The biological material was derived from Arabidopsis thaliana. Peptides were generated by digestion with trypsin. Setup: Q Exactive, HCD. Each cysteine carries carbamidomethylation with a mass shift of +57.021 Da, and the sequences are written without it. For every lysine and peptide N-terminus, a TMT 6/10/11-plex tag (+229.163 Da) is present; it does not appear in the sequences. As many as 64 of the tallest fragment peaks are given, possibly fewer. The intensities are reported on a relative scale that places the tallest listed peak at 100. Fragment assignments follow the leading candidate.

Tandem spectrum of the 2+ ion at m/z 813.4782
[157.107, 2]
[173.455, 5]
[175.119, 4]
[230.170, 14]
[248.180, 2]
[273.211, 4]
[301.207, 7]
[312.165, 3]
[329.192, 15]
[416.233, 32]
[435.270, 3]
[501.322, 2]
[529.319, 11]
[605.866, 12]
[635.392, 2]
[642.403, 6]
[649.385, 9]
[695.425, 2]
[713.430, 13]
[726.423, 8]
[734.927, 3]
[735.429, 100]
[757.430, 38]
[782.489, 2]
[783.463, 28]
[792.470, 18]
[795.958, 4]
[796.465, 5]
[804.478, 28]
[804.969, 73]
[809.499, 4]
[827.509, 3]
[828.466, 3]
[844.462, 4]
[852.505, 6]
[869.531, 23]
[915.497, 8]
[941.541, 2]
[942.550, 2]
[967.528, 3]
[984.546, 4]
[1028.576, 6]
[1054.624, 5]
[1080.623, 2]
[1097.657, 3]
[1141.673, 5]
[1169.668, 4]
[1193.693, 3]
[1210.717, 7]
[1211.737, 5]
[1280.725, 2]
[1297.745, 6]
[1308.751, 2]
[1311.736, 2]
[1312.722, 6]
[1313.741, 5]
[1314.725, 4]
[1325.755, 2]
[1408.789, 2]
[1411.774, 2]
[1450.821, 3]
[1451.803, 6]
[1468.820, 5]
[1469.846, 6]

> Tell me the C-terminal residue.
R (arginine).

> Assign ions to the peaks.
804.97 = prec-17^2, 757.43 = b5, 416.23 = b2, 804.48 = prec-18^2, 869.53 = y8, 329.19 = y3, 230.17 = intact tag, 605.87 = y11^2, 529.32 = b3, 649.39 = b10^2, 726.42 = b12^2, 915.50 = b7, 1210.72 = y11, 301.21 = b1, 1028.58 = b8, 852.51 = y8-17, 642.40 = b4, 1141.67 = b9, 273.21 = a1, 984.55 = y9, 175.12 = y1, 844.46 = b6, 967.53 = y9-17, 1193.69 = y11-17, 312.17 = y3-17, 435.27 = y8^2, 1325.76 = y12, 157.11 = y1-18, 1280.73 = b10-17, 501.32 = a3, 1080.62 = y10-17, 782.49 = y7

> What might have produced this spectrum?
ADILDSALLRPGR [confident, 99%]

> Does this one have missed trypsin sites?
The peptide contains none.

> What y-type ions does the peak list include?
y1, y3, y7, y8, y9, y11 and y12.